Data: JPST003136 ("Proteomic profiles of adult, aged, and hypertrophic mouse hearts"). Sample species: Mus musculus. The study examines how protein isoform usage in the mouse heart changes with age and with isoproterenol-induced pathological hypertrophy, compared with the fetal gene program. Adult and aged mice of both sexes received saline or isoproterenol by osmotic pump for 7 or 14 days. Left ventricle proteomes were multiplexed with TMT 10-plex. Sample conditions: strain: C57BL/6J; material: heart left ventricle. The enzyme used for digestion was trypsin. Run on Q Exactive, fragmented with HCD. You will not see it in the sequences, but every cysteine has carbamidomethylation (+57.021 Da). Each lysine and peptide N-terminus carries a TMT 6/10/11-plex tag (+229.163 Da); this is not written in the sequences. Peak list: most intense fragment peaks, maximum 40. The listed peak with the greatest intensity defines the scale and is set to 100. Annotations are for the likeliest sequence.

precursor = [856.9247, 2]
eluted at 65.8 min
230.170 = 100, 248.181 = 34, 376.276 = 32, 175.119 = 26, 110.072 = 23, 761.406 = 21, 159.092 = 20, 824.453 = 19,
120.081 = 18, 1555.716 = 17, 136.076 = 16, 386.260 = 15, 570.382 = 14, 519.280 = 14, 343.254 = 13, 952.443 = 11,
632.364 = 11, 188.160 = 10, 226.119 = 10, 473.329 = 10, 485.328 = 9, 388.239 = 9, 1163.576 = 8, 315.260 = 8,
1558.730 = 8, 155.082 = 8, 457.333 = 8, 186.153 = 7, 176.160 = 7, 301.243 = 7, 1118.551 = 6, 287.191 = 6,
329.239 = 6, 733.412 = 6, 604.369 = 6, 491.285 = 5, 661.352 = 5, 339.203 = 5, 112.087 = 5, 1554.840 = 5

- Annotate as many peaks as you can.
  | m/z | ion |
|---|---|
| 175.119 | y1 |
| 952.443 | y7 |
| 287.191 | b1 |
| 388.239 | b2 |
| 519.280 | b3 |
| 632.364 | b4 |
| 761.406 | b5 |
| 1118.551 | b8 |
| 491.285 | a3 |
| 604.369 | a4 |
| 733.412 | a5 |
| 112.087 | immonium R-NH3 |
| 136.076 | immonium Y |
| 159.092 | immonium W |
| 230.170 | cleaved tag |

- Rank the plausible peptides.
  {"GTMIEWGNYWAR": "99%"}

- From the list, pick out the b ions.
  b1, b2, b3, b4, b5 and b8.